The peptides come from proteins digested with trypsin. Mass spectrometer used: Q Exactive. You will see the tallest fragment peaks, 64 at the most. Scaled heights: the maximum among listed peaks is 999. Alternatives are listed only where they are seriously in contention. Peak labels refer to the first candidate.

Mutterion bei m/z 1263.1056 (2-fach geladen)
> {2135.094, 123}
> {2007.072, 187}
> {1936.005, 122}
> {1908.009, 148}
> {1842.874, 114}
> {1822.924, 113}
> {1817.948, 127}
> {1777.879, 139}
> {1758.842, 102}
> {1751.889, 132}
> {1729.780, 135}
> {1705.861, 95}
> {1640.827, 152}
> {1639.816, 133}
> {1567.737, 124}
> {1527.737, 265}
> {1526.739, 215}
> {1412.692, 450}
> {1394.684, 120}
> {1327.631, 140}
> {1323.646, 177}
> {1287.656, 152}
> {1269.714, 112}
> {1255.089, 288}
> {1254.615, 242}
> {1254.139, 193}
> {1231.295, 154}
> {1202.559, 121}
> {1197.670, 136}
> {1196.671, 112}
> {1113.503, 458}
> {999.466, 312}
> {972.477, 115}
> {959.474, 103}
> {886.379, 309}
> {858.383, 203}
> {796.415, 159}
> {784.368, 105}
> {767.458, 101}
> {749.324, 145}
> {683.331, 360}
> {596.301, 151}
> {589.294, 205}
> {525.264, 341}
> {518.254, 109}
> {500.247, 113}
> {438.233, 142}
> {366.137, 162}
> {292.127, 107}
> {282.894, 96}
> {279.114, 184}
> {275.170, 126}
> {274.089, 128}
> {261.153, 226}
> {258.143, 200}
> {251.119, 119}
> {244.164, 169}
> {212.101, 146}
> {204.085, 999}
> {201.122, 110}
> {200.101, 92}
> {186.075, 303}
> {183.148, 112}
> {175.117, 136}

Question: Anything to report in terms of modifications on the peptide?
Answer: No, nothing to report.

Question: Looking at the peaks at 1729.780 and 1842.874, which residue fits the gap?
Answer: Observed 113.094, residue mass 113.084, matched to leucine or isoleucine (L/I).

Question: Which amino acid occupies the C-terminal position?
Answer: Lysine (K)

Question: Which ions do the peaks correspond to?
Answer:
- 275.170: y2 +QK
- 438.233: y3 +Y
- 525.264: y4 +S
- 596.301: y5 +A
- 683.331: y6 +S
- 796.415: y7 +L
- 959.474: y8 +Y
- 1202.559: y10 +NE
- 1412.692: y12 +PI
- 1526.739: y13 +N
- 1639.816: y14 +L
- 279.114: b2 +MF
- 749.324: b7
- 886.379: b8 +H
- 999.466: b9 +L
- 1113.503: b10 +N
- 1323.646: b12 +PI
- 1729.780: b15 +NEY
- 1842.874: b16 +L
- 258.143: y2-NH3
- 1394.684: y12-H2O
- 972.477: y17-H2O²⁺
- 251.119: a2
- 858.383: a8
- 201.122: internal LS
- 212.101: internal NP
- 292.127: internal YQ
- 1527.737: y13 M+1
- 1640.827: y14 M+1

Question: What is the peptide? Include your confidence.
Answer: MFLGDNAHLNPINEYLSASYQK - confident

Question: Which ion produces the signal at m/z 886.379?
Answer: m/z 886.379 corresponds to b8, i.e. the first 8 residues (MFLGDNAH), charge 1+.

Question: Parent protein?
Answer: IQ motif containing GTPase activating protein 1 (IQGAP1, A0A671W2W0), residues 1318 to 1339.

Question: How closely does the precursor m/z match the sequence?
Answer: The m/z calculates to 1263.1101, so the error is -3.6 ppm.